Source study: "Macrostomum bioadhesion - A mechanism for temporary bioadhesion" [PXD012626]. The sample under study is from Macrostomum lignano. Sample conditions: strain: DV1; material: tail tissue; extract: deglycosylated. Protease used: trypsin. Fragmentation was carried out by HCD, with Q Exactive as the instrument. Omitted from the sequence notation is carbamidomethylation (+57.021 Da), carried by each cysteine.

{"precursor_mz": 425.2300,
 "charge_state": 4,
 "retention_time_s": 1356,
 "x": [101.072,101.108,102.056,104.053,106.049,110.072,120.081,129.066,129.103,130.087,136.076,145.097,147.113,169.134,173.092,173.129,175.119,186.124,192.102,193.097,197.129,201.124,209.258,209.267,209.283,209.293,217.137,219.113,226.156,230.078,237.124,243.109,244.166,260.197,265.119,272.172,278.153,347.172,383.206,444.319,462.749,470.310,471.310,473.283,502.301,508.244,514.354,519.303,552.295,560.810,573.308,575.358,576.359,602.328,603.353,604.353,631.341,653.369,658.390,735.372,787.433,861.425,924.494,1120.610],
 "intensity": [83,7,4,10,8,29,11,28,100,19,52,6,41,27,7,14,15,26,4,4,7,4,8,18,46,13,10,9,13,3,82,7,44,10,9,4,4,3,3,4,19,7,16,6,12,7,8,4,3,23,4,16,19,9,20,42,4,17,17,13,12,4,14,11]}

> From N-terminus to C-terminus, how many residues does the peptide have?
The peptide is 16 residues long.

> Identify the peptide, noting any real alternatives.
  GATYGKPVHEGVNQLK | 99%

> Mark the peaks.
101.072 is a2 | 101.108 is imm. K | 102.056 is imm. E | 110.072 is imm. H | 129.066 is b2 | 129.103 is y1-H2O | 130.087 is y1-NH3 | 136.076 is imm. Y | 147.113 is y1 | 260.197 is y2 | 462.749 is y8^2 | 502.301 is y4 | 552.295 is y10-NH3^2 | 560.810 is y10^2 | 653.369 is y12^2 | 658.390 is y6 | 787.433 is y7 | 924.494 is y8 | 1120.610 is y10

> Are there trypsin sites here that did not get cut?
The peptide contains none.

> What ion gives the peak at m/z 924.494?
m/z 924.494 is y8: the last 8 residues (HEGVNQLK), charge 1+.

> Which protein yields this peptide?
Ribosomal protein L15 (BOX15_Mlig027482g1, A0A267ELK9), residues 79 to 94; it is shared, with other genes numbering 5.

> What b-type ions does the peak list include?
b2.